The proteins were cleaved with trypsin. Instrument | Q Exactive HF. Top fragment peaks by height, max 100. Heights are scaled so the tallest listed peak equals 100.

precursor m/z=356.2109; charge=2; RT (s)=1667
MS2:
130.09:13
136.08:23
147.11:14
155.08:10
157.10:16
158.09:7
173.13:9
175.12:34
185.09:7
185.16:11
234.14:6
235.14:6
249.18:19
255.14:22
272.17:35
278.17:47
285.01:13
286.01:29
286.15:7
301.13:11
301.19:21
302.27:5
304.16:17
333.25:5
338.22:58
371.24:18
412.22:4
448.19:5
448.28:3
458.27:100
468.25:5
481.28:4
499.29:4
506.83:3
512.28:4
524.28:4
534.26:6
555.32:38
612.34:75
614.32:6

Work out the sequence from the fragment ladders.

Neutral mass 710.407 Da (precursor m/z 356.2109, 2+).

Stepping through the y ions from the C-terminus, beginning from water plus a proton (19.018):
y1 175.12: +156.10 = R
y2 272.17: +97.05 = P
y3 371.24: +99.07 = V
y4 458.27: +87.03 = S
y5 555.32: +97.05 = P
y6 612.34: +57.02 = G
MH+ - last y ion: 99.07 = V

VGPSVPR, calculated mass 710.408 Da, is the peptide that was matched.

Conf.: confident
Fragment annotation: 458.27: y4, 612.34: y6, 278.17: y5 2+, 555.32: y5, 272.17: y2, 175.12: y1, 255.14: y2-NH3, 371.24: y3, 157.10: b2, 155.08: internal-GP, 158.09: y1-NH3, 185.09: internal-PS